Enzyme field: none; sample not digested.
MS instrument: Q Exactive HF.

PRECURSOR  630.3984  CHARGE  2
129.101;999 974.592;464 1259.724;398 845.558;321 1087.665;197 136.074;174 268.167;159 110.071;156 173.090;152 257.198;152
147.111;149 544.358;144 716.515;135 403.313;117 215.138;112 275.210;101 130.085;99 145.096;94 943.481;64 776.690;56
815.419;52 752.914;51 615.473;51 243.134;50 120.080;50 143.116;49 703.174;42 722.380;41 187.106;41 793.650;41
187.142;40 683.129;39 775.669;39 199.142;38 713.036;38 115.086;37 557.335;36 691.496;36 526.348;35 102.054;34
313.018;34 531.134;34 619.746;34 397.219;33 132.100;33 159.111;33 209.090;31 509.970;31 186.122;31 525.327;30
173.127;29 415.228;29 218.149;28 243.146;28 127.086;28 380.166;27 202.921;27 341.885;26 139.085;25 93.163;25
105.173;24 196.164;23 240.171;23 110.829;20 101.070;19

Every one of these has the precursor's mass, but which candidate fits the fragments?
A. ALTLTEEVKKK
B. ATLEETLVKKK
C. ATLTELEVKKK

Best fit: B
Totals of matched b and y ions: 5 for A, 12 for B and 8 for C.

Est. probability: 99%
Assignments: 102.054: immonium E | 129.101: y1-H2O | 130.085: y1-NH3 | 145.096: a2 | 147.111: y1 | 173.090: b2 | 257.198: y2-H2O | 268.167: b3-H2O | 275.210: y2 | 397.219: b4-H2O | 403.313: y3 | 415.228: b4 | 544.358: y9²⁺ | 557.335: b10²⁺ | 615.473: y5 | 716.515: y6 | 845.558: y7 | 974.592: y8 | 1087.665: y9